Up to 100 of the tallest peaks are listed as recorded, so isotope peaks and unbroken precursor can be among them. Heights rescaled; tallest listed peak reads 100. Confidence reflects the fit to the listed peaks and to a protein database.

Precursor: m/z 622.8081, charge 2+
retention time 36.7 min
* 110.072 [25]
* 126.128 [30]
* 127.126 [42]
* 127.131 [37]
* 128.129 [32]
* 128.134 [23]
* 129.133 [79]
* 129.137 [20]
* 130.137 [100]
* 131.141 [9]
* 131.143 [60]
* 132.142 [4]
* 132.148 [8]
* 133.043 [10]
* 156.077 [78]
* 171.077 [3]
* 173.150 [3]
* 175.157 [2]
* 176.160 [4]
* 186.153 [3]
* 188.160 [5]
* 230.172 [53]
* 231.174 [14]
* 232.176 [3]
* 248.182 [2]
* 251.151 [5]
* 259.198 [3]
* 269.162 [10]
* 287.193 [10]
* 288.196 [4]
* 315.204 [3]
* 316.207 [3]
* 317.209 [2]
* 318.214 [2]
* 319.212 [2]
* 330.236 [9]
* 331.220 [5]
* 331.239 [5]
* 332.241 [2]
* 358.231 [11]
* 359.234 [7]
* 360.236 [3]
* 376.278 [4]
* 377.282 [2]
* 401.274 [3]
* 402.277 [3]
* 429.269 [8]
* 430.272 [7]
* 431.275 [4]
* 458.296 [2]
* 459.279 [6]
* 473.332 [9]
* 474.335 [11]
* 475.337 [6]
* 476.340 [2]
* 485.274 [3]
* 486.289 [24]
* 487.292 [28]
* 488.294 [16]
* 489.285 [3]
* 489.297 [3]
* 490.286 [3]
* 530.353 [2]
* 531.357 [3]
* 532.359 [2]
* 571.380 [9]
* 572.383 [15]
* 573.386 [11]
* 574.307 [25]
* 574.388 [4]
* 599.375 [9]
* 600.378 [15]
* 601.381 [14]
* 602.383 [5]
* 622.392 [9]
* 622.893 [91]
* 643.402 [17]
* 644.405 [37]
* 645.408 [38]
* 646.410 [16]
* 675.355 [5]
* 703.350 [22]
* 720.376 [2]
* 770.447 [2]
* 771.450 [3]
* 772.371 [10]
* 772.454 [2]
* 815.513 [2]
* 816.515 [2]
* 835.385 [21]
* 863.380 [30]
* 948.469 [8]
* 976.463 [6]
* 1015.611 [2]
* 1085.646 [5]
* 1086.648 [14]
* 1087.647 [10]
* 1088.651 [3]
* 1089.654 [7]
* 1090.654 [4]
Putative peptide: [TMT6plex]-TQDEC[Carbamidomethyl]ILH
Reliability: 0.99
PTMs: a TMT 6/10/11-plex tag on the N-terminus and carbamidomethylation on C5 | Molecular formula: C49[13C]4H86N13[15N]O18S | Calculated mass: 1243.6070 Da | Precursor mass error: -4.3 ppm | Explained intensity: 56% | Backbone bonds with an ion: 7 of 7 | Observed mass: 1243.602 Da | Specificity: one end was not made by the enzyme | Order taken from the database: none
Peak identities: 110.072 is imm. H | 126.128 is reporter | 127.126 is reporter | 127.131 is reporter | 128.129 is reporter | 128.134 is reporter | 129.133 is reporter | 129.137 is reporter | 130.137 is reporter | 131.141 is reporter | 131.143 is reporter | 132.148 is reporter isotope | 133.043 is imm. C(cam) | 156.077 is y1 | 230.172 is cleaved tag | 231.174 is cleaved tag isotope | 232.176 is cleaved tag 2nd isotope | 251.151 is y2-H2O | 269.162 is y2 | 331.220 is b1 | 459.279 is b2 | 574.307 is b3 | 675.355 is a4 | 703.350 is b4 | 835.385 is a5 | 863.380 is b5 | 948.469 is a6 | 976.463 is b6

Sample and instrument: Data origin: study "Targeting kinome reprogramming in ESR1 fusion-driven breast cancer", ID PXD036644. Species in the dataset: Homo sapiens and Mus musculus. Sample details: material: patient-derived xenograft tumor; clinical group: ER-positive breast cancer; fraction: 05. The digestion used trypsin. MS2 spectra: HCD, acquired on LTQ Orbitrap.